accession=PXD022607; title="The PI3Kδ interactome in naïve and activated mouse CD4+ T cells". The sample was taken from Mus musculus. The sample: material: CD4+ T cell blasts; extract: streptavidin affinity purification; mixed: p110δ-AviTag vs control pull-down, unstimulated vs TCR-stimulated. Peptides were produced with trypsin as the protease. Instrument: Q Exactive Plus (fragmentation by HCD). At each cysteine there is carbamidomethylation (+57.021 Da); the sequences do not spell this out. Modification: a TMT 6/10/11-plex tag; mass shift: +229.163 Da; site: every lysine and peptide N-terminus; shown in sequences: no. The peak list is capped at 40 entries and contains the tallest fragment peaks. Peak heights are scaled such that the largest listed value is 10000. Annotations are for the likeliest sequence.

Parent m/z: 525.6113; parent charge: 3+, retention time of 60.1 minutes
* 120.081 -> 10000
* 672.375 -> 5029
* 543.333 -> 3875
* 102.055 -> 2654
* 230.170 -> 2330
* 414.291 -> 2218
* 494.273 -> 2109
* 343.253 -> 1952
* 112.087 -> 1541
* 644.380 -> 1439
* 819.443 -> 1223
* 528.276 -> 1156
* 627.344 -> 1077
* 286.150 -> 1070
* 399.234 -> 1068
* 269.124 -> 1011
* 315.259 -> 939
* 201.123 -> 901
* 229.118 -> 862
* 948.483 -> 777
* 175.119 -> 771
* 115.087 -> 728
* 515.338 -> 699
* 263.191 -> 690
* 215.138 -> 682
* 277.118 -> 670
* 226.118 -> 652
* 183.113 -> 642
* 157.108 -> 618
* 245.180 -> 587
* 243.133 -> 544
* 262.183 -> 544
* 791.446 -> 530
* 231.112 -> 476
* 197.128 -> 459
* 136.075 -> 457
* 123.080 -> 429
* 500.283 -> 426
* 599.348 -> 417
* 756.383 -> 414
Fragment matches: 175.119: y1, 286.150: y2, 399.234: y3, 528.276: y4, 627.344: y5, 756.383: y6, 343.253: b1, 414.291: b2, 543.333: b3, 672.375: b4, 819.443: b5, 948.483: b6, 157.108: y1-H2O, 269.124: y2-NH3, 315.259: a1, 515.338: a3, 644.380: a4, 791.446: a5, 201.123: internal-EV-CO, 215.138: internal-EL-CO, 229.118: internal-EV, 243.133: internal-EL, 277.118: internal-EF, 102.055: E immonium, 112.087: R-NH3 immonium, 120.081: F immonium, 230.170: cleaved tag
Sequence: IAEEFEVELE(-18.01)R
Confidence: 0.90
Next best: none
Chemical formula: C68[13C]4H112N15[15N]O23; Theoretical neutral mass: 1573.8191 Da; Neutral mass: 1573.812 Da; Residues whose order the peaks leave open: none